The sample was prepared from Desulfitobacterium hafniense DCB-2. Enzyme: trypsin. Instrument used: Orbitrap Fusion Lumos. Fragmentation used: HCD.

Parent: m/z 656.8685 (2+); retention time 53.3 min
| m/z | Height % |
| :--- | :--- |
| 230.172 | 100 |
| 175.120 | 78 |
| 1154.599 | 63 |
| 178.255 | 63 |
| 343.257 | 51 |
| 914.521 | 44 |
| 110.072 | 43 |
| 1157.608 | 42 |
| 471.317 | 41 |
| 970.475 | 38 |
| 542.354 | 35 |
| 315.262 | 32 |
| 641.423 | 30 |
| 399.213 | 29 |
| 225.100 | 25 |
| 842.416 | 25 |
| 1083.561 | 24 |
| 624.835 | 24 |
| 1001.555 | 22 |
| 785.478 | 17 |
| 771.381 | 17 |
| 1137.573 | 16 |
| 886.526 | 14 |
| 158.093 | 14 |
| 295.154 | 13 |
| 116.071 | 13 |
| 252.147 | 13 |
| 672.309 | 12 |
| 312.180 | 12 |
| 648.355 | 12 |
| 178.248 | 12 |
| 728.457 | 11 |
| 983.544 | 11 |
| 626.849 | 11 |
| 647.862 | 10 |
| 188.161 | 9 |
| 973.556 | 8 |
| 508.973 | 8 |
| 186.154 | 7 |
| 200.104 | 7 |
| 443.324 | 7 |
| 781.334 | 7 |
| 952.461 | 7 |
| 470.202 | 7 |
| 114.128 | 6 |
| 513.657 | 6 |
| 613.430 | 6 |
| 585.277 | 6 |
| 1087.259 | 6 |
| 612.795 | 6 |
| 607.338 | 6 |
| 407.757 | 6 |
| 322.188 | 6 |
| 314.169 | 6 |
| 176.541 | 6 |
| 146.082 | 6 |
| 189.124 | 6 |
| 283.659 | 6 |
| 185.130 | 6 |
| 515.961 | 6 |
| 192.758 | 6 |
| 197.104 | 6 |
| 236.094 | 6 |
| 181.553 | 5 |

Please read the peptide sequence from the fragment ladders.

Precursor at m/z 656.8685 and 2+, hence neutral mass 1311.722 Da.

Here is the y series, read from the C-terminus and starting from water plus a proton (19.018):
y1 175.120: +156.102 = R
y2 312.180: +137.060 = H
y3 399.213: +87.033 = S
y 585.277: +186.064 = a gap (could be W, or A + D, or E + G, in either order)
y 672.309: +87.032 = S
y 771.381: +99.072 = V
y 842.416: +71.035 = A
y 970.475: +128.059 = Q
Last y ion to MH+: 342.25 = L/I with the terminal +229.16

The b series is read from the N-terminus and starts from a proton (1.007):
b1 343.257: +342.250 = L/I with the terminal +229.16
b2 471.317: +128.060 = Q
b3 542.354: +71.037 = A
b4 641.423: +99.069 = V
b5 728.457: +87.034 = S
b6 785.478: +57.021 = G
b7 914.521: +129.043 = E
b8 1001.555: +87.034 = S
MH+ - H2O - last b ion: 293.16 = a gap (could be H + R, in either order)

(+229.16)-LQAVSGESHR matches; calculated mass 1311.710 Da. The steps do not tell L from I, so the letters chosen there are not shown by the ladders.

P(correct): 99%
Assignments:
110.07  immonium H
158.09  y1-NH3
175.12  y1
197.10  SH-CO internal
200.10  QA internal
225.10  SH internal
230.17  tag ion
295.15  y2-NH3
312.18  y2
315.26  a1
343.26  b1
399.21  y3
443.32  a2
471.32  b2
542.35  b3
585.28  y5
613.43  a4
641.42  b4
647.86  precursor-H2O^2+
648.36  precursor-NH3^2+
672.31  y6
728.46  b5
771.38  y7
785.48  b6
842.42  y8
886.53  a7
914.52  b7
952.46  y9-H2O
970.48  y9
973.56  a8
983.54  b8-H2O
1001.56  b8